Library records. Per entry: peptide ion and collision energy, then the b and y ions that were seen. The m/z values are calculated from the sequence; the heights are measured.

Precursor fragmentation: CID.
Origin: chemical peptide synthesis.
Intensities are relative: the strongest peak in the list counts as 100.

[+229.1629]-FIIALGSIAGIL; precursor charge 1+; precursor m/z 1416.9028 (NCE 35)
490.323 = 3.0 b2,
603.407 = 8.0 b3,
674.444 = 10.0 b4,
787.528 = 17.0 b5,
844.549 = 9.0 b6,
931.581 = 17.0 b7,
1044.666 = 15.0 b8,
1115.703 = 38.0 b9,
1172.724 = 51.0 b10,
1285.808 = 100.0 b11

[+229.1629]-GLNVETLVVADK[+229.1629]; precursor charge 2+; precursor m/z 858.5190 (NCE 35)
287.192 = 4.0 b1,
376.276 = 100.0 y1,
400.276 = 12.0 b2,
491.303 = 15.0 y2,
514.319 = 38.0 b3,
562.340 = 37.0 y3,
613.387 = 28.0 b4,
661.408 = 45.0 y4,
715.427 = 2.0 y11 2+,
742.430 = 47.0 b5,
760.477 = 39.0 y5,
843.477 = 24.0 b6,
873.561 = 15.0 y6,
956.561 = 50.0 b7,
974.608 = 36.0 y7,
1055.630 = 67.0 b8,
1103.651 = 33.0 y8,
1154.698 = 46.0 b9,
1202.719 = 10.0 y9,
1225.735 = 19.0 b10,
1316.762 = 15.0 y10,
1340.762 = 81.0 b11,
1429.846 = 3.0 y11

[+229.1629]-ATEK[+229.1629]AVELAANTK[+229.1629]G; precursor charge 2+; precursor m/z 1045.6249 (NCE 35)
433.297 = 18.2 y2,
516.798 = 3.0 y8 2+,
531.298 = 12.1 b3,
534.345 = 18.2 y3,
594.355 = 9.1 b7 2+,
648.388 = 30.3 y4,
650.897 = 9.1 b8 2+,
686.416 = 9.1 b9 2+,
719.425 = 45.5 y5,
721.935 = 9.1 b10 2+,
778.956 = 9.1 b11 2+,
780.480 = 54.5 y11 2+,
790.462 = 54.5 y6,
829.480 = 6.1 b12 2+,
845.001 = 24.2 y12 2+,
888.555 = 57.6 b4,
895.525 = 39.4 y13 2+,
903.546 = 57.6 y7,
959.593 = 63.6 b5,
1008.109 = 100.0 b13 2+,
1032.589 = 33.3 y8,
1058.661 = 30.3 b6,
1131.657 = 33.3 y9,
1187.704 = 75.8 b7,
1202.694 = 45.5 y10,
1300.788 = 48.5 b8,
1371.825 = 57.6 b9,
1442.862 = 30.3 b10,
1556.905 = 18.2 b11,
1559.952 = 15.1 y11,
1657.953 = 9.1 b12,
1790.042 = 9.1 y13

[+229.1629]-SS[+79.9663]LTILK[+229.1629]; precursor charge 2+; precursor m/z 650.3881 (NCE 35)
317.202 = 8.0 b1,
376.276 = 56.0 y1,
484.201 = 17.0 b2,
489.360 = 70.0 y2,
597.285 = 7.0 b3,
602.444 = 100.0 y3,
698.332 = 4.0 b4,
703.492 = 60.0 y4,
811.416 = 11.0 b5,
816.576 = 88.0 y5,
924.500 = 26.0 b6,
983.574 = 5.0 y6

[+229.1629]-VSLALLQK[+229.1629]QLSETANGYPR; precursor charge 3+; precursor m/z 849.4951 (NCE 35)
329.239 = 17.7 b1,
416.271 = 17.7 b2,
435.235 = 5.9 y3,
492.257 = 11.8 y4,
529.355 = 17.7 b3,
600.392 = 41.2 b4,
606.299 = 11.8 y5,
656.442 = 47.1 b8 2+,
677.337 = 17.7 y6,
713.476 = 35.3 b5,
720.471 = 64.7 b9 2+,
777.013 = 70.6 b10 2+,
778.384 = 52.9 y7,
796.933 = 52.9 y12 2+,
820.529 = 70.6 b11 2+,
826.560 = 64.7 b6,
860.963 = 17.7 y13 2+,
885.050 = 41.2 b12 2+,
907.427 = 29.4 y8,
917.505 = 17.7 y14 2+,
935.574 = 35.3 b13 2+,
954.619 = 35.3 b7,
971.093 = 17.7 b14 2+,
974.047 = 35.3 y15 2+,
994.459 = 47.1 y9,
1009.565 = 52.9 y16 2+,
1028.114 = 47.1 b15 2+,
1056.625 = 52.9 b16 2+,
1066.107 = 35.3 y17 2+,
1107.543 = 29.4 y10,
1109.623 = 100.0 y18 2+,
1138.157 = 41.2 b17 2+,
1186.683 = 23.5 b18 2+,
1235.601 = 23.5 y11,
1311.876 = 5.9 b8,
1553.019 = 5.9 b10,
1592.859 = 5.9 y12

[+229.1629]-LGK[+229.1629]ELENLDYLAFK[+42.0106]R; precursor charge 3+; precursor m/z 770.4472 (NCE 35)
343.254 = 4.0 b1,
443.792 = 15.0 b4 2+,
492.293 = 3.0 y3,
500.334 = 7.0 b5 2+,
563.330 = 9.0 y4,
564.855 = 27.0 b6 2+,
621.877 = 26.0 b7 2+,
676.414 = 8.0 y5,
678.419 = 11.0 b8 2+,
735.932 = 100.0 b9 2+,
817.464 = 20.0 b10 2+,
839.477 = 46.0 y6,
874.006 = 21.0 b11 2+,
886.576 = 1.0 b4,
909.524 = 12.0 b12 2+,
954.504 = 13.0 y7,
955.533 = 8.0 y13 2+,
983.059 = 3.0 b13 2+,
984.044 = 12.0 y14 2+,
999.660 = 1.0 b5,
1067.588 = 15.0 y8,
1128.703 = 3.0 b6,
1181.631 = 11.0 y9,
1242.746 = 1.0 b7,
1310.674 = 3.0 y10,
1423.758 = 2.0 y11

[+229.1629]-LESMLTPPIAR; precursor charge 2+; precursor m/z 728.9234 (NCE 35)
246.156 = 2.0 y2,
343.254 = 21.0 b1,
456.293 = 4.0 y4,
472.297 = 43.0 b2,
493.279 = 16.0 y9 2+,
553.346 = 64.0 y5,
559.329 = 22.0 b3,
654.393 = 29.0 y6,
690.369 = 39.0 b4,
767.477 = 26.0 y7,
803.453 = 52.0 b5,
898.518 = 18.0 y8,
904.501 = 100.0 b6,
985.550 = 57.0 y9,
1001.554 = 1.0 b7,
1114.593 = 46.0 y10,
1211.691 = 6.0 b9,
1282.728 = 12.0 b10

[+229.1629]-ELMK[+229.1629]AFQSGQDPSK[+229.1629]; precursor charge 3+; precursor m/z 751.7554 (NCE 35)
359.213 = 5.0 b1,
376.276 = 11.0 y1,
463.308 = 3.0 y2,
472.297 = 3.0 b2,
480.801 = 7.0 b4 2+,
516.320 = 6.0 b5 2+,
560.361 = 92.0 y3,
589.854 = 13.0 b6 2+,
603.337 = 3.0 b3,
647.335 = 1.0 y10 2+,
653.883 = 25.0 b7 2+,
675.387 = 6.0 y4,
697.399 = 12.0 b8 2+,
725.910 = 7.0 b9 2+,
789.939 = 11.0 b10 2+,
803.446 = 2.0 y5,
825.964 = 2.0 y11 2+,
847.453 = 100.0 b11 2+,
860.468 = 5.0 y6,
891.485 = 4.0 y12 2+,
939.495 = 3.0 b13 2+,
947.500 = 12.0 y7,
960.595 = 2.0 b4,
1031.632 = 3.0 b5,
1075.558 = 2.0 y8,
1178.701 = 2.0 b6,
1222.627 = 3.0 y9,
1293.664 = 1.0 y10,
1306.759 = 1.0 b7,
1693.898 = 2.0 b11

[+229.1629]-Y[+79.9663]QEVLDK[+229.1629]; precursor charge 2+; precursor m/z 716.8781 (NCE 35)
376.276 = 84.0 y1,
416.753 = 2.0 y5 2+,
473.200 = 17.0 b1,
491.303 = 16.0 y2,
601.258 = 8.0 b2,
604.387 = 25.0 y3,
703.455 = 17.0 y4,
730.301 = 17.0 b3,
829.369 = 23.0 b4,
832.498 = 13.0 y5,
942.453 = 22.0 b5,
960.556 = 14.0 y6,
1057.480 = 100.0 b6

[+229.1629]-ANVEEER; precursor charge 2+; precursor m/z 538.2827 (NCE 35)
175.119 = 16.0 y1,
301.207 = 4.0 b1,
304.162 = 71.0 y2,
415.250 = 9.0 b2,
433.204 = 19.0 y3,
514.319 = 14.0 b3,
562.247 = 3.0 y4,
643.361 = 42.0 b4,
661.315 = 4.0 y5,
772.404 = 100.0 b5,
775.358 = 7.0 y6,
901.446 = 29.0 b6

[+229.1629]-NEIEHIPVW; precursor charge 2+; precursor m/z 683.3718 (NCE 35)
205.097 = 1.0 y1,
304.166 = 2.0 y2,
401.218 = 37.0 y3,
426.724 = 13.0 b5 2+,
473.256 = 1.0 b2,
483.266 = 19.0 b6 2+,
514.302 = 3.0 y4,
531.793 = 7.0 b7 2+,
581.327 = 41.0 b8 2+,
586.340 = 2.0 b3,
651.361 = 2.0 y5,
715.382 = 6.0 b4,
852.441 = 17.0 b5,
965.525 = 100.0 b6

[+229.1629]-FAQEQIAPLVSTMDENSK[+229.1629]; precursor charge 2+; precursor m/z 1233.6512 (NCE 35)
376.276 = 2.0 y1,
377.239 = 5.0 b1,
448.276 = 7.0 b2,
463.308 = 4.0 y2,
576.334 = 13.0 b3,
577.351 = 11.0 y3,
705.377 = 23.0 b4,
706.393 = 30.0 y4,
821.420 = 8.0 y5,
833.435 = 59.0 b5,
945.988 = 4.0 y15 2+,
946.520 = 72.0 b6,
952.461 = 6.0 y6,
1017.557 = 100.0 b7,
1053.508 = 10.0 y7,
1114.609 = 4.0 b8,
1140.540 = 42.0 y8,
1239.609 = 4.0 y9,
1326.762 = 21.0 b10,
1352.693 = 4.0 y10,
1413.794 = 4.0 b11,
1449.746 = 99.0 y11,
1514.842 = 1.0 b12,
1520.783 = 52.0 y12,
1633.867 = 12.0 y13,
1645.882 = 1.0 b13,
1760.909 = 11.0 b14,
1761.925 = 12.0 y14,
1889.952 = 3.0 b15,
1890.968 = 5.0 y15